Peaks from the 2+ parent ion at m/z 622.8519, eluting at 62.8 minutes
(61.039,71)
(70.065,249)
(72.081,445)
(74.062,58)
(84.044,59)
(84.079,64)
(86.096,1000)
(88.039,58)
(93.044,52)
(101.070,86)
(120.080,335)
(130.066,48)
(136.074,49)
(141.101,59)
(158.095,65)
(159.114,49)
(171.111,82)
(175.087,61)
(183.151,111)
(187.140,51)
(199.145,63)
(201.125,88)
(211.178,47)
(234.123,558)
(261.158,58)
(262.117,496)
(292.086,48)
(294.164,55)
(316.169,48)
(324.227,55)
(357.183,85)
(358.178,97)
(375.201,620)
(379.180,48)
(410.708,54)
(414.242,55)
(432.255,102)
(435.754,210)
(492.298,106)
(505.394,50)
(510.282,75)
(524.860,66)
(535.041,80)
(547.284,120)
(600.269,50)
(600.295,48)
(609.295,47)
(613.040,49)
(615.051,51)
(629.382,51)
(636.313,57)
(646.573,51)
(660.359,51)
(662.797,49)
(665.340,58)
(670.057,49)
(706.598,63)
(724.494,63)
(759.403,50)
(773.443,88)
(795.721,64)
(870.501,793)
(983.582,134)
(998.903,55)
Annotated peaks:
432.26 y4
547.28 y5 +D
660.36 y6 +L
773.44 y7 +L
870.50 y8 +P
435.75 y8++
983.58 y9 +L
492.30 y9++
262.12 b2 +NF
375.20 b3 +L
158.10 y1-NH3
414.24 y4-H2O
358.18 b3-NH3
234.12 a2
171.11 internal AV
261.16 internal FL
324.23 internal LPL
70.07 immonium P
72.08 immonium V
86.10 immonium L/I
88.04 immonium D
120.08 immonium F
Putative peptide: NFLPLLDAVSR
Reliability: secure, 99%
Formula: C57H93N15O16
Calculated mass: 1243.6925 Da
Error: -2.6 ppm
Intensity explained: 70%
Bond coverage: 6 of 10
Taxon: Homo sapiens
Observed mass: 1243.689 Da
Order taken from the database: N1-F2, A8-R11

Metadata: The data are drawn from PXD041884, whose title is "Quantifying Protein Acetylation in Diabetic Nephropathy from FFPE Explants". Sample organism: Homo sapiens. The study tests whether lysine acetylation and protein abundance differ in formalin-fixed paraffin-embedded kidney explant tissue from patients with diabetic kidney disease (n=5) compared with non-diabetic donors (n=7). Total proteome and acetyl-lysine immunoprecipitated peptides were profiled. The deposited runs are group-pooled samples acquired in MS/MS mode to build the peptide identification library. The proteins had been digested by trypsin. Peptides were fragmented with CID and the spectra were recorded on 6550 iFunnel Q-TOF LC/MS.